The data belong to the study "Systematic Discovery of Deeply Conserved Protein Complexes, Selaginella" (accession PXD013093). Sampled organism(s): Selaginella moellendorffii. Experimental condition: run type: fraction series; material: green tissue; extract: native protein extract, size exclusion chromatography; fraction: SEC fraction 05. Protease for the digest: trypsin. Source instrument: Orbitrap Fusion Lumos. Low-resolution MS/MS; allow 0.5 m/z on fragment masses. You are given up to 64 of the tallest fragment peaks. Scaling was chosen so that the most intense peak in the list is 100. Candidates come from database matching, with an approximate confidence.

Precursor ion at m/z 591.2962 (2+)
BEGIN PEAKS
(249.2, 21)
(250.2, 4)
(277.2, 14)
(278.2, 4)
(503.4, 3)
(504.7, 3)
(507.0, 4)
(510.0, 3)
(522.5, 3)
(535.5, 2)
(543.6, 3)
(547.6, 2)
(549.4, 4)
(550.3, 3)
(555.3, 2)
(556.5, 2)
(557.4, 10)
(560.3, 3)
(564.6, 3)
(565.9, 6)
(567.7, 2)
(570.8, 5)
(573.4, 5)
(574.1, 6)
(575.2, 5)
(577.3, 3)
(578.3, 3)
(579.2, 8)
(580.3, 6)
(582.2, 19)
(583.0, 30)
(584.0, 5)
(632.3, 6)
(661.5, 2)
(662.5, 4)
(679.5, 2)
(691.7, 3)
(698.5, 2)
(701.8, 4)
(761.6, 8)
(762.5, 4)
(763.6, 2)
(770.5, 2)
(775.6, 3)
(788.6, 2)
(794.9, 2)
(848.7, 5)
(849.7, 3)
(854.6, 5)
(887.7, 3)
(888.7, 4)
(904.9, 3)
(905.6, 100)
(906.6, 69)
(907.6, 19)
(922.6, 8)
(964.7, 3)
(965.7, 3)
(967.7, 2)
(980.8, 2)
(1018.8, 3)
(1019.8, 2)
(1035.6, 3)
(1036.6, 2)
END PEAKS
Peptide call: YLGSEEWVAK
Confidence: 0.99
Also possible: nothing close
PTMs: none
Chemical formula: C55H80N12O17
Calculated mass: 1180.5764 Da
Error: +1.2 ppm
Share of listed intensity explained: 53%
Bonds covered: 6 of 9
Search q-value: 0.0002
Protein match: Alpha-1,4 glucan phosphorylase (PHS1, D8SZZ5)
Location: 519-528
Species: Selaginella moellendorffii
Precursor neutral mass: 1180.578 Da
Residues the ladder does not order: Y1-L2, W7-V8
Peak labels: 249.2 = a2; 277.2 = b2; 503.4 = y4; 582.2 = p-18^2; 661.5 = b6-18; 679.5 = b6; 761.6 = y6; 762.5 = y6 isotope; 848.7 = y7; 849.7 = y7 isotope; 905.6 = y8; 906.6 = y8 isotope; 964.7 = b8; 1035.6 = b9